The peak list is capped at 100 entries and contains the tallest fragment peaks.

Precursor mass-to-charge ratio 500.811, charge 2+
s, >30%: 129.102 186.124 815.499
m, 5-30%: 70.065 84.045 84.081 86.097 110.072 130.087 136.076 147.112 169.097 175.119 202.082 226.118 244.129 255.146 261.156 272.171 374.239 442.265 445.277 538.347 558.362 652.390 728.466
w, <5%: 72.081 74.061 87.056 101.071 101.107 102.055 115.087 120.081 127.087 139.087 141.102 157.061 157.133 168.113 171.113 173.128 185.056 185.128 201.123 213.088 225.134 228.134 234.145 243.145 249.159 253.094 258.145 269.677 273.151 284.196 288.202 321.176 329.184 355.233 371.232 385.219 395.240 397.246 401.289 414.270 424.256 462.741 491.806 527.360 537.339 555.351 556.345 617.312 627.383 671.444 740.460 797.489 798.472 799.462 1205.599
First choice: GKSGLLALNK
Confidence: high, 99%
Alternatives: none
PTMs: none
Formula: C44H81N13O13
Monoisotopic mass: 999.6077 Da
Matched intensity: 63%
Cleavages seen: 8 of 9
Protein match: ATP citrate synthase (acl2, A0A8S8ZNP2)
Position in protein: 86-95
Fragment matches: K-NH3 immonium (84.081), L/I immonium (86.097), N immonium (87.056), K immonium (101.107), y1-H2O (129.102), y1-NH3 (130.087), y1 (147.112), b2-H2O (168.113), b2-NH3 (169.097), b2 (186.124), y2-H2O (243.145), y2-NH3 (244.129), b3-H2O (255.146), SGL internal (258.145), y2 (261.156), GLL internal (284.196), GLLA internal (355.233), y3 (374.239), y4 (445.277), precursor-H2O++ (491.806), b6 (556.345), y5 (558.362), b7 (627.383), y6 (671.444), y7 (728.466), b8 (740.460), y8-H2O (797.489), y8-NH3 (798.472), y8 (815.499)

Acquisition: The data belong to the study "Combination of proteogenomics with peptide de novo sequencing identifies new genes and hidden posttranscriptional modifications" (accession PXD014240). The sample was obtained from Sordaria macrospora. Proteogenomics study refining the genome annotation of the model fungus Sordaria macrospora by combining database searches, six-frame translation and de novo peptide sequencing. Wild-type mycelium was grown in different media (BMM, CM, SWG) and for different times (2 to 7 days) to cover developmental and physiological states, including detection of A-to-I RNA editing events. Conditions of this sample: strain: R19027 (wild type); genotype: wild type; genome: PRJNA391581; material: mycelium; time: 7 days; medium: BMM liquid medium; method: trypsin digestion, pH 8. Digested with trypsin.